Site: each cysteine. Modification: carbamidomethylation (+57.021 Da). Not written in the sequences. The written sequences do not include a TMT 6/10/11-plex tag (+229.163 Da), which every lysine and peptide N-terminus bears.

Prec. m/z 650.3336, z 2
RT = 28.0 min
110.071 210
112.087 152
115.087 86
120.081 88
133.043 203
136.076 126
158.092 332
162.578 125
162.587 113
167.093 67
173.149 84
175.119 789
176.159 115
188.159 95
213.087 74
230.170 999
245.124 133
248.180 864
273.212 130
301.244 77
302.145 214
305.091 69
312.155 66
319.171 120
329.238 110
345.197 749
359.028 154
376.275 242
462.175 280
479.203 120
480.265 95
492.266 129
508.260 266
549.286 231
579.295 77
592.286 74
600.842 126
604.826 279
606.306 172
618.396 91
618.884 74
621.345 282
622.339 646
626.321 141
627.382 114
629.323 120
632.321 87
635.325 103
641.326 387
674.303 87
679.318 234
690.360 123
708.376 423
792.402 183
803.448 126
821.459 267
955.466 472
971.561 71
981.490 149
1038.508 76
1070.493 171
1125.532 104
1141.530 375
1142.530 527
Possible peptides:
  DYLSICGSR - 99%
Modified residues: only the fixed ones; Monoisotopic mass: 1298.6492 Da; Precursor mass error: +2.7 ppm; Intensity explained: 54%; Cleavages seen: 8 of 8; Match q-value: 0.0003; Taxon: Oceanidesulfovibrio marinus; Precursor neutral mass: 1298.653 Da; Order not fixed by the main ion series: none
What each peak is: 230.170 (tag ion) | 175.119 (y1) | 345.197 (b1) | 955.466 (y8) | 708.376 (b4) | 641.326 (precursor-H2O 2+) | 158.092 (y1-NH3) | 621.345 (b3) | 462.175 (y4-NH3) | 821.459 (b5) | 508.260 (b2) | 679.318 (y6) | 302.145 (y3-NH3) | 133.043 (imm. C(cam)) | 792.402 (y7) | 112.087 (imm. R-NH3) | 981.490 (b6) | 245.124 (y2-NH3) | 136.076 (imm. Y) | 803.448 (b5-H2O) | 690.360 (b4-H2O) | 479.203 (y4) | 319.171 (y3) | 480.265 (a2) | 1038.508 (b7) | 592.286 (y5) | 305.091 (int(CGS))

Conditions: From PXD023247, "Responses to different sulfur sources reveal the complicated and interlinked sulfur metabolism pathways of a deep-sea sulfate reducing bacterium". Organism of origin: Oceanidesulfovibrio marinus. Experimental condition: run type: fraction series; strain: CS1; material: cells. The protein sample was treated with trypsin for digestion. Instrument: Q Exactive Plus (fragmentation by HCD).